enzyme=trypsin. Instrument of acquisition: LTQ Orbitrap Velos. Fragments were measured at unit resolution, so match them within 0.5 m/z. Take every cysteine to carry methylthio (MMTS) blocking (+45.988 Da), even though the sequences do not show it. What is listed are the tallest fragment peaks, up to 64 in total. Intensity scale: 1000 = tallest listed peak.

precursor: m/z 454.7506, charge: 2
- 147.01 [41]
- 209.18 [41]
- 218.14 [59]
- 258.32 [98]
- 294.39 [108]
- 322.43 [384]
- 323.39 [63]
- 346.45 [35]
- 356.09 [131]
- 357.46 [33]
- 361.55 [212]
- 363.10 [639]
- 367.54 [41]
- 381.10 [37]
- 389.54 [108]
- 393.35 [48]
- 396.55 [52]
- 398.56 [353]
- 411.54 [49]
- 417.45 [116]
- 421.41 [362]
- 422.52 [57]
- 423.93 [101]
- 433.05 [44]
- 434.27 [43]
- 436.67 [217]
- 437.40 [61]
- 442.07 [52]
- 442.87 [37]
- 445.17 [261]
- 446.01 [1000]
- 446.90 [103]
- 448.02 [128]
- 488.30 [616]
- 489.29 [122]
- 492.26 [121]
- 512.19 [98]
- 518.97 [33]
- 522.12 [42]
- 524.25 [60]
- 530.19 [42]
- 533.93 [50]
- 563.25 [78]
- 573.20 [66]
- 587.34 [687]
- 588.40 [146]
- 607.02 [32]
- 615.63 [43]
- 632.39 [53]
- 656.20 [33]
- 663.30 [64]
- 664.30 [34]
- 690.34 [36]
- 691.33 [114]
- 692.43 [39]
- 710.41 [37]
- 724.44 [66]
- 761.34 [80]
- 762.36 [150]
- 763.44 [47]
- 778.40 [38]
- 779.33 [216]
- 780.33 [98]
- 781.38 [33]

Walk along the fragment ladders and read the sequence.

The neutral mass is 907.487 Da for the 2+ precursor at m/z 454.7506.

y ions in order from the C-terminus, measured from water plus a proton (19.018):
y2 218.14: +199.12 = perhaps A + K/Q (order unknown)
y 488.30: +270.16 = perhaps N + R (order unknown)
y 587.34: +99.04 = V
y 724.44: +137.10 = H
Last y ion to MH+: 184.05 = perhaps A + L/I, or P + S (order unknown)

The b ions, taken from the N-terminus, build up from a proton (1.007):
b 421.41: +420.40 = residues left unassigned
b 492.26: +70.85 = A
b 563.25: +70.99 = A
b 691.33: +128.08 = K/Q
b 762.36: +71.03 = A
Delta (MH+ - H2O - last b): 128.12 = K/Q

Partial sequence: (184.05 Da)HVAA(K/Q)A(K/Q).

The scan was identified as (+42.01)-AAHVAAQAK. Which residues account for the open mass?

(+42.01)-AA weighs 184.085, for the gap of 184.05.
Whole peptide: calculated 907.488 Da, measured 907.487.

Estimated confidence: 0.99
Ion assignments: precursor-H2O++ 446.01, y6+ 587.34, y7++ 363.10, y5+ 488.30, b4+ 421.41, y8++ 398.56, b8+ 762.36, y6+ 13C 588.40, y5+ 13C 489.29, b5+ 492.26, b7+ 691.33, y6++ 294.39, b6+ 563.25, y7+ 724.44, y2+ 218.14, b4+ 13C 422.52, b8+ 13C 763.44, y4++ 209.18, b7+ 13C 692.43, y8-NH3+ 778.40